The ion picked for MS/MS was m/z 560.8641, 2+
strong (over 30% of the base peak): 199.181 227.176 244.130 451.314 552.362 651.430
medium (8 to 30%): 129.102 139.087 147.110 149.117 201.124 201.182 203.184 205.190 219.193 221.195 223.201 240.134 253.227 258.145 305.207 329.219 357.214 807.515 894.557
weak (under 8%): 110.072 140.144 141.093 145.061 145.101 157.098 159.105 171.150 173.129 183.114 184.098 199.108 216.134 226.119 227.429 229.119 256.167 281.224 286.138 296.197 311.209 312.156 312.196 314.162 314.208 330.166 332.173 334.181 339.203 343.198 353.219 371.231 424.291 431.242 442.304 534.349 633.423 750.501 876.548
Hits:
1. ILSGVVTK(itraq8)	0.99
Elemental formula: C44[13C]7H93N12[15N]O14; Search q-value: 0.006; Neutral mass: 1119.714 Da
Marked peaks: 199.181 is a2, 552.362 is y2, 451.314 is y1, 651.430 is y3, 244.130 is int(SGV), 227.176 is b2, 894.557 is y6, 357.214 is int(LSGV), 129.102 is int(GV-CO), 201.124 is int(LS), 240.134 is int(LSG-H2O), 258.145 is int(LSG), 807.515 is y5, 353.219 is b4-H2O, 226.119 is int(SGV-H2O), 343.198 is int(SGVV), 157.098 is int(GV), 173.129 is int(LS-CO), 145.061 is int(SG), 750.501 is y4, 314.208 is b3, 371.231 is b4, 633.423 is y3-H2O, 534.349 is y2-H2O, 876.548 is y6-H2O, 296.197 is b3-H2O, 183.114 is int(LS-H2O), 256.167 is int(GVV)

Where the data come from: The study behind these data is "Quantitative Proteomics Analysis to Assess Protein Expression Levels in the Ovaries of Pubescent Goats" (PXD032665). Sample species: Capra hircus. Recorded for this sample: strain: Anhui white goat; material: ovary; itraq mix: prepubertal and pubertal ovaries. For digestion, trypsin was used. The spectra were recorded on Q Exactive HF.